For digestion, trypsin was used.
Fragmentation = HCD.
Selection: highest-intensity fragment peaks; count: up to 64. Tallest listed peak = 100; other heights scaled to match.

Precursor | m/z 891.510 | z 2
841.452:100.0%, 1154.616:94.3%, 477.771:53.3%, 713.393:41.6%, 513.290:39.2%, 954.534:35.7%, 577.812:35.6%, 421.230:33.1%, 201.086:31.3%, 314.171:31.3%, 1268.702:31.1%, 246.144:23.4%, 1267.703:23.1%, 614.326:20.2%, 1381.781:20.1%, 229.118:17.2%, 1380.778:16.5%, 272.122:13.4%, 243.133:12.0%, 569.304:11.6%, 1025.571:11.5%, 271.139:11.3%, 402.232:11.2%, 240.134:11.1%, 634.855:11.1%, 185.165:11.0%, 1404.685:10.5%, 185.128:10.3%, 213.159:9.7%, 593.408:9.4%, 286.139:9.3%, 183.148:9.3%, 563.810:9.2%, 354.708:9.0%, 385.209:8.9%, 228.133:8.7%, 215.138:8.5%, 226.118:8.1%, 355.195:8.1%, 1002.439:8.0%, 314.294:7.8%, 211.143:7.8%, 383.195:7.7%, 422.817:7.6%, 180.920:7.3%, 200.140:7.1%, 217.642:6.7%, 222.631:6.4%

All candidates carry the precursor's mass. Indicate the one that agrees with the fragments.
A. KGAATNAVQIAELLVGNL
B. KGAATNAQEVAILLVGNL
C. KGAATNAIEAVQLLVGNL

KGAATNAVQIAELLVGNL, labeled A. A count of matched b and y ions gives 14 for A, 7 for B and 7 for C.

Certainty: very strong, 99%
Assignments: int IA 185.128 | int LV-CO 185.165 | int AE 201.086 | int LV 213.159 | int EL-CO 215.138 | y2-H2O 228.133 | y2-NH3 229.118 | b3-NH3 240.134 | int EL 243.133 | y2 246.144 | int VGN 271.139 | y3-NH3 286.139 | int IAE 314.171 | y4-NH3 385.209 | y4 402.232 | b9++ 421.230 | b10++ 477.771 | b11++ 513.290 | b12-NH3++ 569.304 | b12++ 577.812 | b7 614.326 | b8 713.393 | b9 841.452 | b10 954.534 | b11 1025.571 | b12 1154.616 | b13 1267.703 | b13 iso1 1268.702 | b14 1380.778 | b14 iso1 1381.781